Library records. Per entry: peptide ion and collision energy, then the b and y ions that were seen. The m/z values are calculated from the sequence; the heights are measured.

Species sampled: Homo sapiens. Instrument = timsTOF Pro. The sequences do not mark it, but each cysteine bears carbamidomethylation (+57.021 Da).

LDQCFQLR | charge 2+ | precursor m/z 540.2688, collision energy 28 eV
229.118: 57 b2;
288.203: 49 y2;
563.330: 51 y4;
792.334: 70 b6;
851.419: 100 y6;
905.419: 54 b7;
966.446: 89 y7

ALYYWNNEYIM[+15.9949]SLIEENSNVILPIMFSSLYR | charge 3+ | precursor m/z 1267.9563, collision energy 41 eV
538.298: 63 y4;
697.334: 42 b5;
811.377: 100 b6;
1113.576: 27 y9;
1226.660: 99 y10;
1339.744: 70 y11

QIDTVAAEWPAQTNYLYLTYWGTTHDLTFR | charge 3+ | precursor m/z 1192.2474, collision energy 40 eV
357.177: 48 b3;
458.225: 81 b4;
557.293: 78 b5;
628.330: 44 b6;
699.367: 34 b7;
805.902: 23 y13 2+;
828.410: 40 b8;
887.433: 100 y14 2+;
990.500: 38 y8;
1014.489: 19 b9;
1233.601: 26 y10;
1281.127: 46 y21 2+

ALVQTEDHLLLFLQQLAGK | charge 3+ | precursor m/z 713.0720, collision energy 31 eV
204.134: 19 y2;
275.171: 24 y3;
284.197: 49 b3;
388.255: 32 y4;
452.766: 26 y8 2+;
504.261: 22 b9 2+;
509.308: 32 y9 2+;
513.303: 30 b5;
516.314: 23 y5;
560.803: 35 b10 2+;
565.850: 14 y10 2+;
617.346: 22 b11 2+;
644.373: 100 y6;
690.880: 29 b12 2+;
747.422: 22 b13 2+;
748.435: 25 y13 2+;
757.373: 22 b7;
757.457: 58 y7;
811.451: 13 b14 2+;
812.956: 22 y14 2+;
863.480: 60 y15 2+;
875.480: 16 b15 2+;
894.432: 14 b8;
904.525: 13 y8;
927.510: 22 y16 2+;
932.022: 12 b16 2+;
977.044: 30 y17 2+;
1007.516: 23 b9;
1017.609: 11 y9;
1120.600: 33 b10;
1130.693: 12 y10;
1233.684: 7 b11;
1243.777: 7 y11;
1380.752: 10 b12

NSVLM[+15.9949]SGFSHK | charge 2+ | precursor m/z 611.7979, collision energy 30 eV
301.151: 77 b3;
371.204: 21 y3;
561.270: 88 b5;
575.294: 75 y5;
662.326: 100 y6;
809.361: 44 y7;
852.392: 40 b8;
922.445: 53 y8;
1021.514: 36 y9;
1108.546: 37 y10

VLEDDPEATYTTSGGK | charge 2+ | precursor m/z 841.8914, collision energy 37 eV
342.202: 54 b3;
348.188: 26 y4;
449.235: 65 y5;
457.229: 97 b4;
550.283: 48 y6;
572.256: 100 b5;
669.309: 41 b6;
713.346: 32 y7;
798.352: 39 b7;
814.394: 42 y8;
869.389: 61 b8;
885.431: 35 y9;
970.436: 6 b9;
1014.474: 46 y10;
1111.527: 54 y11;
1133.500: 33 b10;
1226.554: 25 y12;
1341.580: 14 y13;
1422.627: 37 b13;
1470.623: 45 y14

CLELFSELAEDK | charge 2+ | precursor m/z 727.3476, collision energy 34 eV
262.140: 77 y2;
274.122: 100 b2;
391.182: 38 y3;
403.165: 49 b3;
462.219: 40 y4;
516.249: 37 b4;
575.304: 23 y5;
663.317: 23 b5;
704.346: 16 y6;
750.349: 37 b6;
791.378: 16 y7;
938.447: 37 y8;
1051.531: 48 y9;
1180.573: 25 y10

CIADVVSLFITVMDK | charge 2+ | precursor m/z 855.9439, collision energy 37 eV
274.122: 58 b2;
393.180: 53 y3;
460.186: 100 b4;
559.254: 82 b5;
593.296: 66 y5;
658.323: 40 b6;
745.355: 38 b7;
853.449: 33 y7;
858.439: 47 b8;
966.533: 27 y8;
1005.507: 32 b9;
1053.565: 40 y9;
1152.633: 86 y10;
1251.702: 6 y11;
1366.729: 34 y12